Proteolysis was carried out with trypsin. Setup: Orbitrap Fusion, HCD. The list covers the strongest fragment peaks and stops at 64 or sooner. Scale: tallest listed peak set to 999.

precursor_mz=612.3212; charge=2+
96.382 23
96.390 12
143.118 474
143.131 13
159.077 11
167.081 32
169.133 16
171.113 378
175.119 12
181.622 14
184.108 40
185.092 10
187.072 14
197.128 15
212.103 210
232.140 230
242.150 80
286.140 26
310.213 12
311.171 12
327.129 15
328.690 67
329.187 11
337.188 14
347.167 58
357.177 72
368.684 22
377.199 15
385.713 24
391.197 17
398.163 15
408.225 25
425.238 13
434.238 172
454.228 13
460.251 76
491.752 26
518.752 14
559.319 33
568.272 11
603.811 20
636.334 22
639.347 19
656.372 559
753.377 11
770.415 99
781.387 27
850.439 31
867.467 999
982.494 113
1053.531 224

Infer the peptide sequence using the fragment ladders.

The uncharged mass of the precursor at m/z 612.3212 (2+) is 1222.628 Da.

y ladder, starting at 19.018 for water plus a proton, read from the C-terminus:
y1 175.119: +156.101 = R
y2 232.140: +57.021 = G
y3 347.167: +115.027 = D
y4 460.251: +113.084 = L/I
y5 559.319: +99.068 = V
y6 656.372: +97.053 = P
y7 770.415: +114.043 = N
y8 867.467: +97.052 = P
y9 982.494: +115.027 = D
y10 1053.531: +71.037 = A
MH+ minus the last y ion: 170.10 = a gap that could be A + V, or G + L/I

Start at 1.007 (a proton) and follow the b series from the N-terminus:
b2 171.113: +170.106 = a gap that could be A + V, or G + L/I
b3 242.150: +71.037 = A
b4 357.177: +115.027 = D
b5 454.228: +97.051 = P
b6 568.272: +114.044 = N

Together the steps give [170.106]ADPNPVLDGR, with each open stretch written as its mass. Any L could be I.

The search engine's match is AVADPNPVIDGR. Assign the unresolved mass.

170.106 Da is AV, whose residues add up to 170.106.
Total: 1222.631 Da calculated, 1222.628 Da from the precursor.

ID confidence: 99%
Ions assigned:
ion	m/z
a2	143.118
AD-CO internal	159.077
PV-CO internal	169.133
b2	171.113
y1	175.119
PN-CO internal	184.108
AD internal	187.072
PV internal	197.128
PN internal	212.103
y2	232.140
b3	242.150
VAD internal	286.140
PVI internal	310.213
NPV internal	311.171
DPN internal	327.129
y6++	328.690
y3	347.167
b4	357.177
y7-NH3++	377.199
y7++	385.713
PNPV internal	408.225
PVID internal	425.238
y8++	434.238
b5	454.228
y4	460.251
y9++	491.752
y10-NH3++	518.752
y5	559.319
b6	568.272
precursor-NH3++	603.811
PNPVID internal	636.334
y6-NH3	639.347
y6	656.372
y7	770.415
y8-NH3	850.439
y8	867.467
y9	982.494
y10	1053.531